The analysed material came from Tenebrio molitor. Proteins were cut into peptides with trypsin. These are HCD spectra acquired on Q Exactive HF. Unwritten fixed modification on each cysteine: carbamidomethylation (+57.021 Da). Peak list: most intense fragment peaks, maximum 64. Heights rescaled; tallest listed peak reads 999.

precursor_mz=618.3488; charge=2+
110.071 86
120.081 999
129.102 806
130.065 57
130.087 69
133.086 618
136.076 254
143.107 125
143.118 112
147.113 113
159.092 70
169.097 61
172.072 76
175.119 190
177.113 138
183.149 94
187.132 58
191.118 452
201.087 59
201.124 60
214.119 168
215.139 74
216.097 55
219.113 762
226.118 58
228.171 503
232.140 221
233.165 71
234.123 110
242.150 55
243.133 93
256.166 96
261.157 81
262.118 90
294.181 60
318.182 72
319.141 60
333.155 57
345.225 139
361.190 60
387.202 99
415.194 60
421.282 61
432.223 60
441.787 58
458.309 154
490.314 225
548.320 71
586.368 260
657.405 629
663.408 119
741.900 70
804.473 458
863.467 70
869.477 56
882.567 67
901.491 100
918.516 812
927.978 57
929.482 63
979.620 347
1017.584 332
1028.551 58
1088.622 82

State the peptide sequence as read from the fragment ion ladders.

The precursor sits at m/z 618.3488 with charge 2+, so the neutral mass is 1234.683 Da.

y ladder, read from the C-terminal end, beginning with water plus a proton (19.018):
y1 175.119: +156.101 = R
y2 232.140: +57.021 = G
y3 345.225: +113.085 = L/I
y4 458.309: +113.084 = L/I
y5 586.368: +128.059 = Q
y6 657.405: +71.037 = A
y7 804.473: +147.068 = F
y8 918.516: +114.043 = N
y9 1017.584: +99.068 = V
y10 1088.622: +71.038 = A
Subtract the last y ion from the whole peptide (MH+): 147.07 = F

b ladder as read from the N-terminus, with a proton (1.007) as the base:
b2 219.113: +218.106 = perhaps A + F (order unknown)
b3 318.182: +99.069 = V
b4 432.223: +114.041 = N

The peptide comes out as FAVNFAQLLGR, calculated mass 1234.682 Da. The mass differences alone cannot distinguish L from I.

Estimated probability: 99%
Peak identities:
* 120.081 = imm. F
* 918.516 = y8
* 219.113 = b2
* 657.405 = y6
* 804.473 = y7
* 191.118 = a2
* 1017.584 = y9
* 586.368 = y5
* 232.140 = y2
* 175.119 = y1
* 214.119 = int(VN)
* 458.309 = y4
* 345.225 = y3
* 234.123 = int(NF-CO)
* 901.491 = y8-NH3
* 262.118 = int(NF)
* 1088.622 = y10
* 318.182 = b3
* 432.223 = b4
* 415.194 = b4-NH3
* 361.190 = int(VNF)
* 333.155 = int(NFA)
* 242.150 = int(QL)